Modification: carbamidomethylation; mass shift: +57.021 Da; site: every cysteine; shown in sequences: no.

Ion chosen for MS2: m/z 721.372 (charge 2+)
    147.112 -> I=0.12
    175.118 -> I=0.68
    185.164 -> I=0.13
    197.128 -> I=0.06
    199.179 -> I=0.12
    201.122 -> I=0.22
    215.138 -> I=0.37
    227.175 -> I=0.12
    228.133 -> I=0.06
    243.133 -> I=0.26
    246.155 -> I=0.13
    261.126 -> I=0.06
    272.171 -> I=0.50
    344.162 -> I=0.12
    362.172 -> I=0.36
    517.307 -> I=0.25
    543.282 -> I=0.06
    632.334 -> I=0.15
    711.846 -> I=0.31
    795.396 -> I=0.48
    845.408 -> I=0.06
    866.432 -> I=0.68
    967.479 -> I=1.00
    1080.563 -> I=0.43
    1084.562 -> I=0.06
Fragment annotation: 175.12 = y1; 246.16 = y2; 517.31 = y5; 632.33 = y6; 795.40 = y7; 866.43 = y8; 967.48 = y9; 1080.56 = y10; 215.14 = b2; 362.17 = b3; 197.13 = b2-H2O; 344.16 = b3-H2O; 201.12 = internal VT; 261.13 = internal M(ox)L
Peptide: LTM(ox)LTAYDAVTAR [very high, 99%]
Theoretical neutral mass: 1440.7283 Da | Bonds covered: 9 of 12 | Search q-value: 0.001

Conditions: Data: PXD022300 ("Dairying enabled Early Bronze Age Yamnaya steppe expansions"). The sample was digested using trypsin. The peptides were measured on Q Exactive HF.